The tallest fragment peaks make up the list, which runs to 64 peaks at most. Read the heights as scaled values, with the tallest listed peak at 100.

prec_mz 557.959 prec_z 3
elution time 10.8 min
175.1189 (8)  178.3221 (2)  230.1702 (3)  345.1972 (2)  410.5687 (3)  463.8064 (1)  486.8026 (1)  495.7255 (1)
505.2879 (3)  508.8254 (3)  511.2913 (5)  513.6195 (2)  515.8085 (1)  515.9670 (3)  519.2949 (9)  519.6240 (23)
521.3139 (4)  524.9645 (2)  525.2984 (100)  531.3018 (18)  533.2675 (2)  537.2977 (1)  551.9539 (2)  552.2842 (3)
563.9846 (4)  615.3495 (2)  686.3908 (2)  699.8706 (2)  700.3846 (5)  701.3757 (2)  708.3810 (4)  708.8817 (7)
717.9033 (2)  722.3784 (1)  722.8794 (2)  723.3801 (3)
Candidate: (+229.16)-DRK(+229.16)NS(+79.97)ASAER
ID confidence: confident
Mods: a TMT 6/10/11-plex tag on the N-terminus, a TMT 6/10/11-plex tag on K3 and phosphorylation on S5 | Monoisotopic mass: 1670.8507 Da | Explained intensity: 56% | Bond coverage: 4 of 9 | Protein's organism: Mus musculus | Residues whose order the peaks leave open: R2-N4, A6-E9
Ions assigned:
175.1189 → y1 +R
533.2675 → y5
345.1972 → b1 +(+229.16)-D
486.8026 → b4(2+) +RK(+229.16)N
537.2977 → y8-H3PO4(2+)
615.3495 → y9-H3PO4(2+)
521.3139 → b5-H3PO4(2+)
700.3846 → b9-H3PO4(2+)
525.2984 → parent-H3PO4(3+)
551.9539 → parent-H2O(3+)
552.2842 → parent-NH3(3+)
230.1702 → whole tag

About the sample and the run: Sample source (organism): Mus musculus. Conditions of this sample: strain: C57BL/6J; material: quadriceps muscle; extract: TiO2 phosphopeptide enrichment (acetyl-lysine flow-through); sex: male; mixed groups: young, aged, aged + Corylin, pooled reference. Peptides were produced with trypsin as the protease. The instrument in this experiment was Orbitrap Fusion Lumos.